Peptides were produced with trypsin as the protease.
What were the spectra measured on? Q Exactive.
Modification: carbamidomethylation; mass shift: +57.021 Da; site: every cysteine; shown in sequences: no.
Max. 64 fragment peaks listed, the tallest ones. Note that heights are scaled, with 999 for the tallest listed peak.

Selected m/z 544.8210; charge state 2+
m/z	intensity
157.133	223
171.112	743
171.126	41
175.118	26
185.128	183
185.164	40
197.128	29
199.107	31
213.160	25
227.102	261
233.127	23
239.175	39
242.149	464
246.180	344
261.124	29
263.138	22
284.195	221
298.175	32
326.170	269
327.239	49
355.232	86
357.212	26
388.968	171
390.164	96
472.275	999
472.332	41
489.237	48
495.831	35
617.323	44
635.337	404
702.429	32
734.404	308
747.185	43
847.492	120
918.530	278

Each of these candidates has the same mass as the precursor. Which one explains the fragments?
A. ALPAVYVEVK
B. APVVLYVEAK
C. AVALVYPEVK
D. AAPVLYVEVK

C, AVALVYPEVK. How many b and y ions match? 2 for A, 0 for B, 9 for C and 1 for D.

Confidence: 99%
Interpreted peaks: 246.180 = y2; 472.275 = y4; 635.337 = y5; 734.404 = y6; 847.492 = y7; 918.530 = y8; 171.112 = b2; 242.149 = b3; 355.232 = b4; 357.212 = y3-H2O; 617.323 = y5-H2O; 327.239 = a4; 157.133 = AL-CO internal; 185.128 = AL internal; 185.164 = LV-CO internal; 199.107 = PE-CO internal; 213.160 = LV internal; 227.102 = PE internal; 233.127 = YP-CO internal; 261.124 = YP internal; 263.138 = VY internal; 284.195 = VAL internal; 326.170 = PEV internal; 390.164 = YPE internal